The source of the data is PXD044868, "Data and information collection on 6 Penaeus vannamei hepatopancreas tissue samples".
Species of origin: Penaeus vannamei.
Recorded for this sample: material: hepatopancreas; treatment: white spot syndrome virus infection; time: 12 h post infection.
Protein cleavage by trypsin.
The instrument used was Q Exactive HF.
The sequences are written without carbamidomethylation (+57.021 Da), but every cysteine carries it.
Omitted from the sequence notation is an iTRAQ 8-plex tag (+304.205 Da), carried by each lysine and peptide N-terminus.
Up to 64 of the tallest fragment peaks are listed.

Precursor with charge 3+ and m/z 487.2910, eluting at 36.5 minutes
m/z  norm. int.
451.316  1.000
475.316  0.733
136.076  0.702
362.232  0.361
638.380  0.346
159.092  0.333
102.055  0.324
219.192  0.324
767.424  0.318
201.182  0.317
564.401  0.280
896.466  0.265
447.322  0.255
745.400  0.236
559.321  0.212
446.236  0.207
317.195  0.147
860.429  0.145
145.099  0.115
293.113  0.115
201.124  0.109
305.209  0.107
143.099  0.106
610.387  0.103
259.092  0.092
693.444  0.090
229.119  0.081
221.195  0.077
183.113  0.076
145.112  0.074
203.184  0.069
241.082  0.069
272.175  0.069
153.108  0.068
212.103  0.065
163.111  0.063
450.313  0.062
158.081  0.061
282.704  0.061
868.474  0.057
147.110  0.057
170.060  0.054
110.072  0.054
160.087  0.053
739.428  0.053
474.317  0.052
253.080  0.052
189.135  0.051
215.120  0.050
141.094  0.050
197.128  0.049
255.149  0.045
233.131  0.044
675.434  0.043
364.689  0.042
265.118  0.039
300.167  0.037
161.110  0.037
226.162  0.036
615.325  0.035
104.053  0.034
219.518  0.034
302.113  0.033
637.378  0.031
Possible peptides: {"GLYEELK": "98%"}
Modified residues: only the fixed ones
Calculated mass: 1458.8544 Da
Precursor error: -2.2 ppm
Cleavages seen: 6 of 6
Protein: Deoxyribose-phosphate aldolase (C7M84_017474, A0A3R7LW04)
Protein positions: 170-176
Precursor neutral mass: 1458.851 Da
Identified fragments: 451.316 (y1) | 475.316 (b2) | 136.076 (imm. Y) | 362.232 (b1) | 638.380 (b3) | 102.055 (imm. E) | 767.424 (b4) | 564.401 (y2) | 896.466 (b5) | 447.322 (a2) | 293.113 (internal-YE) | 305.209 (intact tag) | 610.387 (a3) | 259.092 (internal-EE) | 693.444 (y3) | 241.082 (internal-EE-H2O) | 282.704 (y2^2+) | 868.474 (a5) | 739.428 (a4) | 675.434 (y3-H2O) | 265.118 (internal-YE-CO) | 226.162 (y1^2+)